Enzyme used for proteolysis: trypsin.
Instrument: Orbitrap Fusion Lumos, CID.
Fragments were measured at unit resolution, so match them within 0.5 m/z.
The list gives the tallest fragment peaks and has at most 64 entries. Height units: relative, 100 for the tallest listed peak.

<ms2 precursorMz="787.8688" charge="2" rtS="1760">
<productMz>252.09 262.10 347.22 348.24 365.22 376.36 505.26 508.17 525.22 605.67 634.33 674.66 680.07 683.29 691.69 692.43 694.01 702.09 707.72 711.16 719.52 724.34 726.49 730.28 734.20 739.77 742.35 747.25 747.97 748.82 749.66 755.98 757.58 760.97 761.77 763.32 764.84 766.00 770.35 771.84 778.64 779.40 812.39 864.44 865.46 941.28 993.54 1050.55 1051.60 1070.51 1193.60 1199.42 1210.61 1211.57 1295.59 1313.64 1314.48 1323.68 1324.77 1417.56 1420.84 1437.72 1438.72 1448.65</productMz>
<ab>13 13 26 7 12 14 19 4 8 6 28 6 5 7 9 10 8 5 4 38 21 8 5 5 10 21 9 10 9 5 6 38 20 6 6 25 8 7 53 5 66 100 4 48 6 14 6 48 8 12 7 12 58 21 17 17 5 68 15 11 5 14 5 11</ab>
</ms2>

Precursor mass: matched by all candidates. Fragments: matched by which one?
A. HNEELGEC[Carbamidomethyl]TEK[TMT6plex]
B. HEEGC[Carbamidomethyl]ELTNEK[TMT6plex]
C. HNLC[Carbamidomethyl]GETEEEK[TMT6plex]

Option C.

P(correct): 99%
Assignments: 252.09 = b2 | 347.22 = b3-H2O | 365.22 = b3 | 376.36 = y1 | 505.26 = y2 | 508.17 = b4-NH3 | 525.22 = b4 | 605.67 = y8++ | 634.33 = y3 | 683.29 = a6 | 711.16 = b6 | 719.52 = y10++ | 763.32 = y4 | 778.64 = p-H2O++ | 812.39 = b7 | 864.44 = y5 | 865.46 = y5 M+1 | 941.28 = b8 | 993.54 = y6 | 1050.55 = y7 | 1051.60 = y7 M+1 | 1070.51 = b9 | 1193.60 = y8-NH3 | 1199.42 = b10 | 1210.61 = y8 | 1211.57 = y8 M+1 | 1323.68 = y9 | 1324.77 = y9 M+1 | 1437.72 = y10 | 1438.72 = y10 M+1